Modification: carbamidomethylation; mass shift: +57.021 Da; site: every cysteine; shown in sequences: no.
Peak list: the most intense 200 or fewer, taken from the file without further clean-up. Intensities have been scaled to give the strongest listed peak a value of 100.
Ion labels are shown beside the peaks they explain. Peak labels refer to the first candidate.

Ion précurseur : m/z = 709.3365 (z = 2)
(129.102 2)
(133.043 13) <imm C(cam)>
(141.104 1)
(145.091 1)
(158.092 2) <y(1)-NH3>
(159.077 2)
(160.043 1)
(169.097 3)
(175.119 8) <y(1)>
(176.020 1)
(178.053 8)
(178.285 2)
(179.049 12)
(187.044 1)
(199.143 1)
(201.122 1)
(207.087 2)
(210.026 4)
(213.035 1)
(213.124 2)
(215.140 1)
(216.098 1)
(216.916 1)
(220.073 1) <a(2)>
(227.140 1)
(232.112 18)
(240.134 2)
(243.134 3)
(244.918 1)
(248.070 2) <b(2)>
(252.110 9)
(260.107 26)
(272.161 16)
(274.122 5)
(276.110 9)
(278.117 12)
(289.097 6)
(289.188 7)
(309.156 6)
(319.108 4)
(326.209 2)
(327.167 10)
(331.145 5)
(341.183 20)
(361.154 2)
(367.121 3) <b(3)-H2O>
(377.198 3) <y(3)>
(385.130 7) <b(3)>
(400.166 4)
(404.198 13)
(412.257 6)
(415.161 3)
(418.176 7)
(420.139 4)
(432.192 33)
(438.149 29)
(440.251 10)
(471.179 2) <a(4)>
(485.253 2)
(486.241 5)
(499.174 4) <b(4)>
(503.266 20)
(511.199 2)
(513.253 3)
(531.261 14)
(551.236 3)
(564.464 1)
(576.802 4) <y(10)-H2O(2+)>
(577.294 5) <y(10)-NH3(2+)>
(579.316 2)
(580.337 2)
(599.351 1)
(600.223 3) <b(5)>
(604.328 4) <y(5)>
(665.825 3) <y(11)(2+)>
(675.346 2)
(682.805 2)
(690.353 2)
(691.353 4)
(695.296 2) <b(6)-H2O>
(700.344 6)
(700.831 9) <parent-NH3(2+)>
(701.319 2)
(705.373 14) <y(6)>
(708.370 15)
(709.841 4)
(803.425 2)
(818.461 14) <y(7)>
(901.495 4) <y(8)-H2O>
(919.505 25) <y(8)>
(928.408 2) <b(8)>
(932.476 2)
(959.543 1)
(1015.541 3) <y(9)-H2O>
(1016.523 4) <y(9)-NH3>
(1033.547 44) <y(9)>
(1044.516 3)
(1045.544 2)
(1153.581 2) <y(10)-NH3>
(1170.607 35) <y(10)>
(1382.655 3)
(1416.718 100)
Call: SCHNTLTNIAMR
Reliability: confident, 99%
Other contenders: none close
Calculated mass: 1416.6602 Da; Protein: DNA replication licensing factor MCM5 (Mcm5, P49718); Location: 174-185; Measured neutral mass: 1416.658 Da; Residues the ladder does not order: A10-M11

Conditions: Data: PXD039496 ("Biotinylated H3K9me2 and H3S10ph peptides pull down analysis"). The material is from Mus musculus. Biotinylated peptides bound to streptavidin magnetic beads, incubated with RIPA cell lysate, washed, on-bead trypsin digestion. The sample: strain: EGFP-SSC cell line; material: spermatogonial stem cell lysate; time: 48 h differentiation co-culture; extract: biotin-streptavidin peptide pull-down, on-bead digest. Digestion enzyme: trypsin. Instrument of acquisition: Orbitrap Fusion Lumos. Note that fragments of known charge are reported as if singly charged.